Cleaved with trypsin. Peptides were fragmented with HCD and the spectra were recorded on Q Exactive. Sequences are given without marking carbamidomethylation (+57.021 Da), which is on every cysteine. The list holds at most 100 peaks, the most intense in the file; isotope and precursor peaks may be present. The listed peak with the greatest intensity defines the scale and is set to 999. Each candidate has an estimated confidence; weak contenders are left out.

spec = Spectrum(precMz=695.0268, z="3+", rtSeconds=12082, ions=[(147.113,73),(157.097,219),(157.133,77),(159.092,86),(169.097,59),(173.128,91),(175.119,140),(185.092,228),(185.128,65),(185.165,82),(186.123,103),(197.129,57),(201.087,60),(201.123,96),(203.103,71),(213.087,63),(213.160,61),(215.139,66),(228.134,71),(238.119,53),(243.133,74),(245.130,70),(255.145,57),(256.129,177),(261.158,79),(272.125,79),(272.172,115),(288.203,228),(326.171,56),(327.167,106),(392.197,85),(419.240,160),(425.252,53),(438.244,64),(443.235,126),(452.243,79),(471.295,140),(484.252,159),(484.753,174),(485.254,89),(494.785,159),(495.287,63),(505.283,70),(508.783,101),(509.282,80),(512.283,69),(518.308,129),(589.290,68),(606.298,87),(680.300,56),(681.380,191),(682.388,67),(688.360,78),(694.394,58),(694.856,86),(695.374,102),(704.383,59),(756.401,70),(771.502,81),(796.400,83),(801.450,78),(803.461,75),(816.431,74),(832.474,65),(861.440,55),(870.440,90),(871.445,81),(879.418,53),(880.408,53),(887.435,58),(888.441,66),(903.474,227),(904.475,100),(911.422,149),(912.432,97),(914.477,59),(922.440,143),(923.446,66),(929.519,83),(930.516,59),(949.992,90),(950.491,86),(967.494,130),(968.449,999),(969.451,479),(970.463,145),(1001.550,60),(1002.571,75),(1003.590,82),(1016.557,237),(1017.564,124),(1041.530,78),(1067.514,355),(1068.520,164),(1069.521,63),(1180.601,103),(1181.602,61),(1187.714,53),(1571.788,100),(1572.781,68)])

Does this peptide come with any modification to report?
Yes, list formylation on S13.

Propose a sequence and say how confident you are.
SPAAGKPFFLVGS[+27.9949]DYVFPR
ID confidence: high

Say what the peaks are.
a2 157.097; int(PA) 169.097; y1 175.119; b2 185.092; int(LV-CO) 185.165; int(GK) 186.123; int(LV) 213.160; a3 228.134; b3-H2O 238.119; int(PF) 245.130; y2-NH3 255.145; b3 256.129; int(FL) 261.158; int(VGS[+27.9949]) 272.125; y2 272.172; b4 327.167; int(PFF) 392.197; y3 419.240; int(PAAGK) 425.252; b9-H2O²⁺ 443.235; b9²⁺ 452.243; int(PFFL) 505.283; b10²⁺ 508.783; b10²⁺+i 509.282; b6 512.283; y4 518.308; b8 756.401; y6 796.400; y15-NH3²⁺ 870.440; b9 903.474; b9+i 904.475; y7 911.422; y7+i 912.432; y16²⁺ 914.477; y17²⁺ 949.992; y17²⁺+i 950.491; y8 968.449; y8+i 969.451; b10 1016.557; b10+i 1017.564; y9 1067.514; y9+i 1068.520; y9+2i 1069.521; y10 1180.601; y10+i 1181.602; y13 1571.788; y13+i 1572.781

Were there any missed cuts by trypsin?
No missed sites.

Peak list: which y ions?
y1, y2, y3, y4, y6, y7, y8, y9, y10, y13, y16 and y17.

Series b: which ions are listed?
b2, b3, b4, b6, b8, b9 and b10.